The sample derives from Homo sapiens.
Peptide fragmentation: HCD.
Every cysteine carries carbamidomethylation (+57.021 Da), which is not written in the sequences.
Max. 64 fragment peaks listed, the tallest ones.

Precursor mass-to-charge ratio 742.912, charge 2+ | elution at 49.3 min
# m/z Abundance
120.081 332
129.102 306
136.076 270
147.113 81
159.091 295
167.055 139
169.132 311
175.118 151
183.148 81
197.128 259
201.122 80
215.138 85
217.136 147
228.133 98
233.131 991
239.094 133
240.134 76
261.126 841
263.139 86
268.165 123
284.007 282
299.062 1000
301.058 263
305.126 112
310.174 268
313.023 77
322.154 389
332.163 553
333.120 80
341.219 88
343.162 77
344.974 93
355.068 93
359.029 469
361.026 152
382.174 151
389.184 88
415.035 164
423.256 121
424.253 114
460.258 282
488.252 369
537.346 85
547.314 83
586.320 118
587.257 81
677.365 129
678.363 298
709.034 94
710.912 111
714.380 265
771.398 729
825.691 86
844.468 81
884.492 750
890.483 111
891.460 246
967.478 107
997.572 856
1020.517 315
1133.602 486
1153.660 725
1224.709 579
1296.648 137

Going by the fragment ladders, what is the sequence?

The uncharged mass of the precursor at m/z 742.912 (2+) is 1483.809 Da.

y series, C-terminal end first, starting from the mass of water plus a proton (19.018):
y1 147.113: +128.095 = K
y2 310.174: +163.061 = Y
y3 423.256: +113.082 = L/I
y4 586.320: +163.064 = Y
y(n) 714.380: +128.060 = a gap that fits Q, or A + G (order open)
y(n) 771.398: +57.018 = G
y(n) 884.492: +113.094 = L/I
y(n) 997.572: +113.080 = L/I
y(n) 1153.660: +156.088 = a gap that fits R, or G + V (order open)
y(n) 1224.709: +71.049 = A
MH+ - last y ion: 260.11 = a gap that fits L/I + M(+15.99), or P + Y (order open)

b series, read from the N-terminus, starting from a proton (1.007):
b2 261.126: +260.119 = a gap that fits L/I + M(+15.99), or P + Y (order open)
b3 332.163: +71.037 = A
b4 389.184: +57.021 = G
b5 488.252: +99.068 = V

Result: [gap 260.119]AGVLLG[gap 128.060]YLYK, incomplete where a mass is shown. L is written for L/I.

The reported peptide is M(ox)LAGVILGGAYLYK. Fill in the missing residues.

260.119 = M(ox)L (calculated 260.119)
128.060 = GA (calculated 128.059)
The whole peptide comes to 1483.811 Da, against 1483.809 measured.

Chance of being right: 0.99
Ion assignments:
147.113 y1
310.174 y2
423.256 y3
586.320 y4
714.380 y6
771.398 y7
884.492 y8
997.572 y9
1153.660 y11
1224.709 y12
261.126 b2
332.163 b3
389.184 b4
488.252 b5
129.102 y1-18
197.128 b2-64
268.165 b3-64
424.253 b5-64
233.131 a2
460.258 a5
710.912 parent-64^2+
228.133 int(AGV)
341.219 int(LAGV)
136.076 imm Y